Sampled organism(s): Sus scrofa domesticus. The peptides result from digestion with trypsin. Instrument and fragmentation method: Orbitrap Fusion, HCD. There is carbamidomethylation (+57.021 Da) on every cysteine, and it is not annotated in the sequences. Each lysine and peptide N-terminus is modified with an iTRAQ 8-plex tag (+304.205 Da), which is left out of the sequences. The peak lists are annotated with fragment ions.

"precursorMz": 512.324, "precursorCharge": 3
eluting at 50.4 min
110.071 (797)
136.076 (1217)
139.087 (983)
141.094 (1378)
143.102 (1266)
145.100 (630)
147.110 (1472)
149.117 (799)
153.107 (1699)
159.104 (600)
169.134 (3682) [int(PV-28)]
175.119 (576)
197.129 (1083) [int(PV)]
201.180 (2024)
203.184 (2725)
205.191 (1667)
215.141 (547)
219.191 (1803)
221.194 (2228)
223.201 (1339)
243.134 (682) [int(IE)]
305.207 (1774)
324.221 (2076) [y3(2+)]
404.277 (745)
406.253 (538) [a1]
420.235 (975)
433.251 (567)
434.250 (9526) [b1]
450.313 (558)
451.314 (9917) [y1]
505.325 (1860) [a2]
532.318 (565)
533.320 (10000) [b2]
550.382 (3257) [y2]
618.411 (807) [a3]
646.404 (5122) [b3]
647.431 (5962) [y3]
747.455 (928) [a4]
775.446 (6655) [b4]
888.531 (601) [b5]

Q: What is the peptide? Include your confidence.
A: EVIELPVK
Estimated probability: 99%
Alternative assignments: none in contention

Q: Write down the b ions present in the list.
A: b1, b2, b3, b4 and b5.

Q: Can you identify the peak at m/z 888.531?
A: The ion b5 accounts for m/z 888.531: the first 5 residues (EVIEL), charge 1+.